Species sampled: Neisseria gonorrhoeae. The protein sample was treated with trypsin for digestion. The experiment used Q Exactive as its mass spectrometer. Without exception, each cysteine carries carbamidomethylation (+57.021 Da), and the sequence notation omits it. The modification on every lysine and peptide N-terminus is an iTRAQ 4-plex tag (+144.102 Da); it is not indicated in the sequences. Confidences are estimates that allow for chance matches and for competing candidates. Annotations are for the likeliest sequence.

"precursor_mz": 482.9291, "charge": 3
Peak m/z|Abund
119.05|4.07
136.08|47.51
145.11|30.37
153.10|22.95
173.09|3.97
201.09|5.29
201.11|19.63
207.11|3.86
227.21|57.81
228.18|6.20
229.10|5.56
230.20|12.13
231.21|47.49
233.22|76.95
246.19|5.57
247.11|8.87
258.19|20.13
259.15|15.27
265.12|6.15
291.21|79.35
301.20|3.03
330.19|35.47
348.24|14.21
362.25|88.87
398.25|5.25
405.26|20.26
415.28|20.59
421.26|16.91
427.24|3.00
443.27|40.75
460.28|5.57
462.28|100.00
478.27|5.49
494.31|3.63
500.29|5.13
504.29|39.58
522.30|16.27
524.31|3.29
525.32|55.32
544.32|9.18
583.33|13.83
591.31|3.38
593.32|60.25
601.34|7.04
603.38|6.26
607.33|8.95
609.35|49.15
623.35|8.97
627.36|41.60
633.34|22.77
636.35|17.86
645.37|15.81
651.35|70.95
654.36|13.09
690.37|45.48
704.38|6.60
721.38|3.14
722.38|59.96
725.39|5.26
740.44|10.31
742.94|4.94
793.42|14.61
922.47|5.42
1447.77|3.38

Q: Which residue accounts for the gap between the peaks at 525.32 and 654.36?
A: The two peaks differ by 129.04; this matches glutamate (E), residue mass 129.04.

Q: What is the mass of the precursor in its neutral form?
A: 1445.765 Da, i.e. (m/z − 1.00728) × 3.

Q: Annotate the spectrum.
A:
y1 291.21
y2 362.25
y3 525.32
y4 654.36
y5 725.39
b1 258.19
b2 421.26
b3 522.30
b4 651.35
b5 722.38
b6 793.42
b7 922.47
y4-H2O 636.35
b3-H2O 504.29
b4-H2O 633.34
b5-H2O 704.38
a1 230.20
a3 494.31
a4 623.35
int(EA-CO) 173.09
int(EA) 201.09
int(YT-H2O) 247.11
int(YT) 265.12
imm. Y 136.08
cleaved tag 145.11

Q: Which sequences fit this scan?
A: LYTEAAEYAK
Estimated confidence: very strong
Further peaks fit a co-eluting peptide: NALTTLPMGGGK/3 at m/z 483.28, with b2 330.19, y2 348.24, y3 405.26, b3 443.27, y4 462.28, b4 544.32, y5 593.32, b5 645.37, y6 690.37